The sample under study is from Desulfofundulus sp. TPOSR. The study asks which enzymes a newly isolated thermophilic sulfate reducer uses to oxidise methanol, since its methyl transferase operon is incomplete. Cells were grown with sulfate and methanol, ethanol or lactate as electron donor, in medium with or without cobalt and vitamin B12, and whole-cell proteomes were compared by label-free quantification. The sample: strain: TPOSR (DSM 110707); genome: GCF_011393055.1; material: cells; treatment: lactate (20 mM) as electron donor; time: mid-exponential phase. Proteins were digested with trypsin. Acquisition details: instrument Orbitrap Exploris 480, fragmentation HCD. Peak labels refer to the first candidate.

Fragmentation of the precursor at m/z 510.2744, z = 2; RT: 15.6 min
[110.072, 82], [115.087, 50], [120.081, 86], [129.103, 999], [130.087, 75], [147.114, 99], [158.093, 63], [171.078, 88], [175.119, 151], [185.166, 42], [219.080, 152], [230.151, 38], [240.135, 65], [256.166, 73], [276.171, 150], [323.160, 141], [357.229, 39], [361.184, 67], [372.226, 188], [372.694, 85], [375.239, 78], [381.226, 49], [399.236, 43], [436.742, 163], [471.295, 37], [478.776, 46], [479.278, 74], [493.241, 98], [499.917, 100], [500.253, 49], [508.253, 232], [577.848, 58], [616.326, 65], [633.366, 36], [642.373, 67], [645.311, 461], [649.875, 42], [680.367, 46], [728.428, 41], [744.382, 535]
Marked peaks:
110.072 immonium H
120.081 immonium F
158.093 y1-NH3+
175.119 y1+
276.171 b2+
323.160 y5++
357.229 b3-H2O+
361.184 y3+
372.694 y6++
375.239 b3+
436.742 y7++
508.253 y4+
645.311 y5+
744.382 y6+
Assignment: FKVHFGER
Reliability: secure, 99%
Chemical formula: C48H70N14O11
Matched intensity: 46%
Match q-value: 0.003
Observed mass: 1018.534 Da
Specificity: one end was not made by the enzyme